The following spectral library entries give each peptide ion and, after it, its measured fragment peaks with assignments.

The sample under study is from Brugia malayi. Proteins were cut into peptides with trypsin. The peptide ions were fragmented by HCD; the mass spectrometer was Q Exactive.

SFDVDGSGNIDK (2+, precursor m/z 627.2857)
103.054 2
110.071 2
120.080 41 immonium F
127.050 2 GS-H2O internal
127.086 2
129.102 7 y1-H2O
130.086 5 y1-NH3
136.075 9
144.080 7
145.060 3 GS internal
147.112 8 y1
162.091 13
169.096 2
172.071 3 GN internal
173.055 2 DG internal
175.118 3
181.097 2
183.112 1
184.071 1
187.107 16 DV-CO internal
196.071 1
200.138 2 NI-CO internal
207.112 100 a2
215.102 5 DV internal
217.096 1 b2-H2O
225.050 3
226.117 2
228.133 1 NI internal
235.107 24 b2
240.133 2
242.076 2 DGS-H2O internal
244.128 2 y2-H2O
259.102 2 SGN internal
260.086 2 DGS internal
262.138 13 y2
263.101 9 FD internal
278.148 2
292.127 1
299.097 3
316.123 2 GSGN internal
330.128 1 DVD internal
332.122 2 b3-H2O
350.133 31 b3
368.119 2
375.222 4 y3
384.186 1
396.112 2
413.140 1
414.122 2
421.206 3 a4
429.207 1
431.150 3
449.201 2 b4
489.263 2 y4
527.207 2
544.234 3
546.285 4 y5
618.779 1
633.317 2 y6
690.338 17 y7
787.352 2 y8-H2O
805.364 27 y8
904.433 11 y9
1019.459 20 y10
Estimated confidence: very high, 99%